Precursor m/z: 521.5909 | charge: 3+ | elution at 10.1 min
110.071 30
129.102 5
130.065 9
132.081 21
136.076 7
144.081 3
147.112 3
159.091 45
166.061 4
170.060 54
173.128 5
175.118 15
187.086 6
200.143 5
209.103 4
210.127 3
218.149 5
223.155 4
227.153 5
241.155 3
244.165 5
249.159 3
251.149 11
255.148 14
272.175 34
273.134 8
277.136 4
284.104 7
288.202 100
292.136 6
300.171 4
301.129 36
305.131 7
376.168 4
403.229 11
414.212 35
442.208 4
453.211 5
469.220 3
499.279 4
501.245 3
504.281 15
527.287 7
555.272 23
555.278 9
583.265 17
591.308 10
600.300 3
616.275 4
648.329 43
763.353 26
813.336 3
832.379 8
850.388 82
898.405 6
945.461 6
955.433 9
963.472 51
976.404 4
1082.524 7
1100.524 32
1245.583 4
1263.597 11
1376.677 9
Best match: WIYHLSDGSTDLR [99%]
Formula: C70H103N19O22 | Matched intensity: 70% | Bonds covered: 12 of 12 | Observed mass: 1561.751 Da
Annotation: 110.071 imm H, 136.076 imm Y, 159.091 imm W, 175.118 y1, 223.155 internal-HL-CO, 251.149 internal-HL, 272.175 a2, 273.134 internal-YH-CO, 288.202 y2, 300.171 b2, 301.129 internal-YH, 403.229 y3, 414.212 internal-IYH, 453.211 internal-HLSD, 501.245 internal-YHLS, 504.281 y4, 591.308 y5, 648.329 y6, 763.353 y7, 832.379 y8-H2O, 850.388 y8, 945.461 y9-H2O, 963.472 y9, 1082.524 y10-H2O, 1100.524 y10, 1245.583 y11-H2O, 1263.597 y11, 1376.677 y12

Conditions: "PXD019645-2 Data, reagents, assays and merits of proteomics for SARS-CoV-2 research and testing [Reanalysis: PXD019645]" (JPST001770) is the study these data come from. Digestion was done with trypsin. Instrument = Orbitrap Fusion Lumos.